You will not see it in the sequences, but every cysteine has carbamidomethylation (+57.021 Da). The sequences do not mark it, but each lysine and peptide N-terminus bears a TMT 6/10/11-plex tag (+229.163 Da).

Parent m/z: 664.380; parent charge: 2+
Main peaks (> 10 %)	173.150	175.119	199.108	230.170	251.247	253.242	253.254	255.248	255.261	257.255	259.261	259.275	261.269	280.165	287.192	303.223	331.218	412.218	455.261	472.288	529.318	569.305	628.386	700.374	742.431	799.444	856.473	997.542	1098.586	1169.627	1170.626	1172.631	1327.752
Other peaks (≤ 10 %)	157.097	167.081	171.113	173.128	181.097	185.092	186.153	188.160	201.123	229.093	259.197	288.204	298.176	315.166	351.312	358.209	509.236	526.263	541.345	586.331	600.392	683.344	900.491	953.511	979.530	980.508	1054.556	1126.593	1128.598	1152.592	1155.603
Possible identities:
#1 TPTVNNPSLR [firm]
PTMs: only the fixed ones | Formula: C54[13C]4H99N16[15N]O18 | Calculated mass: 1326.7459 Da | Matched intensity: 45% | Bonds covered: 8 of 9 | Taxon: Mytilus galloprovincialis | Termini: one end was not made by the enzyme | Order not fixed by the main ion series: P7-S8
Labelled peaks: y1 175.119; whole tag 230.170; internal PTV-H2O 280.165; y2 288.204; internal PTV 298.176; a1 303.223; internal TVN 315.166; b1 331.218; y3-NH3 358.209; internal PTVN 412.218; y4-NH3 455.261; y4 472.288; internal PTVNN 526.263; b3 529.318; y5-NH3 569.305; y5 586.331; a4 600.392; b4 628.386; y6-NH3 683.344; y6 700.374; b5 742.431; y7 799.444; b6 856.473; y8 900.491; y9-H2O 979.530; y9-NH3 980.508; y9 997.542; p 1327.752

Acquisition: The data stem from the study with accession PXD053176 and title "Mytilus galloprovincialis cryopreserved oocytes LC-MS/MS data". The biological source of the sample is Mytilus galloprovincialis. Recorded for this sample: material: oocytes; multiplexed conditions: seawater control, DMSO 1.5 M, ethylene glycol 1.5 M, each cryoprotectant with flash freezing or monitored slow freezing; fraction: 5. Enzyme used for proteolysis: trypsin. For these measurements the instrument was LTQ Orbitrap Elite.